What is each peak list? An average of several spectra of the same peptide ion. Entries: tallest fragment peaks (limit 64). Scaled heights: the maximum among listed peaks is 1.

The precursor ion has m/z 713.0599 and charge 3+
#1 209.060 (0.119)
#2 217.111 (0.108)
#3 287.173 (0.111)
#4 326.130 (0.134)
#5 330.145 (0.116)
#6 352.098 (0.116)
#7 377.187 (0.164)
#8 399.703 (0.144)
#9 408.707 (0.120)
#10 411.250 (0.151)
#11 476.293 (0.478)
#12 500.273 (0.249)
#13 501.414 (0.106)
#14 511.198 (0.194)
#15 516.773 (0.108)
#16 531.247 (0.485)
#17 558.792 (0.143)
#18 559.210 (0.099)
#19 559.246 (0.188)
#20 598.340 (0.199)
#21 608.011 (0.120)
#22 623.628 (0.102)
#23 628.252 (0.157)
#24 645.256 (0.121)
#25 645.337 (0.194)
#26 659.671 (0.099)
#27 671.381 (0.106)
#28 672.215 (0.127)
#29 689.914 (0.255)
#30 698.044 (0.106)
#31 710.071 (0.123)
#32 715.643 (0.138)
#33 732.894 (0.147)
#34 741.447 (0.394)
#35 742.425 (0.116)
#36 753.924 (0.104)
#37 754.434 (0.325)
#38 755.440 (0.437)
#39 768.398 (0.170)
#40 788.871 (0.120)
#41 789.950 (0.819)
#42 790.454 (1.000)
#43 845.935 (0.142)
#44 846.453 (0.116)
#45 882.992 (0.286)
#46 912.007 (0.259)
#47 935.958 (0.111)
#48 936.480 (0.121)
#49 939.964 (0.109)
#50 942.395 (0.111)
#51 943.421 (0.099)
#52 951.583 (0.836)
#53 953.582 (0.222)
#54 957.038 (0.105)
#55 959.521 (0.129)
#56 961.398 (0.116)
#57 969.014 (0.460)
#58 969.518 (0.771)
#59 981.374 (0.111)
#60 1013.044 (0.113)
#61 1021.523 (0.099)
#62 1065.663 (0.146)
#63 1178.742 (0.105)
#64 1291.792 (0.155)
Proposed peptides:
1) SLDGWAESNLLPLLKPVER | very high
Molecular formula: C97H157N25O29
Calculated monoisotopic mass: 2136.1579 Da
Matched intensity: 50%
Bonds covered: 10 of 18
Order not shown by the fragments: S1-L2, N9-L11, P12-L13, L14-K15, P16-R19
Labelled peaks: 476.293 -> y8++, 500.273 -> y4, 531.247 -> a5, 559.246 -> b5, 608.011 -> y16+++, 689.914 -> y12++, 741.447 -> y6, 754.434 -> y13++, 789.950 -> y14++, 790.454 -> y14++ isotope, 882.992 -> y15++, 951.583 -> y8, 969.014 -> y17++, 969.518 -> y17++ isotope, 1291.792 -> y11

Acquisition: Species of origin: Zea mays. Fragmentation technique: CID.